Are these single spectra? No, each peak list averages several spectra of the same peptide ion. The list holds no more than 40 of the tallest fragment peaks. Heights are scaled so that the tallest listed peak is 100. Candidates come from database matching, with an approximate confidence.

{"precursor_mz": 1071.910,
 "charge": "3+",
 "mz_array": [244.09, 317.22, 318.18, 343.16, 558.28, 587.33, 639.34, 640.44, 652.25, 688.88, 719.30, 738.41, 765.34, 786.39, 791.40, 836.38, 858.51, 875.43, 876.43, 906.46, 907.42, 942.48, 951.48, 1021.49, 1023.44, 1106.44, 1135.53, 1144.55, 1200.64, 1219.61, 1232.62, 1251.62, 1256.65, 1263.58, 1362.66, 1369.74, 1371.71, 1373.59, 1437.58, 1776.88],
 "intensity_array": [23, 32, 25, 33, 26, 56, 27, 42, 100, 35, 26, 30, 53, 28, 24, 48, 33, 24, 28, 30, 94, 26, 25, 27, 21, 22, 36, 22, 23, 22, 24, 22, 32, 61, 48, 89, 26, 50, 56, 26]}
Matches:
* LGFIYQFHHLLPDFTALENVAM[Oxidation]PLLIGK | fairly confident
Chemical formula: C154H233N35O38S
Calculated mass: 3212.7096 Da
Cleavages seen: 8 of 27
Protein: Lipoprotein-releasing system ATP-binding protein LolD (lolD, P75957)
Protein's organism: Escherichia coli
Order taken from the database: L1-F3, I4-L10, P12-D13, F14-L17, E18-V20, A21-M22, P23-L25, I26-K28
Assigned peaks: 1369.74 b11; 640.44 y6; 858.51 y8; 343.16 int ENV; 317.22 y3; 1256.65 b10; 906.46 b15-H2O^2+; 942.48 b16-NH3^2+; 318.18 b3; 791.40 b13^2+; 1200.64 y11

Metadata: Sample organism: Escherichia coli. Method used for fragmentation: HCD.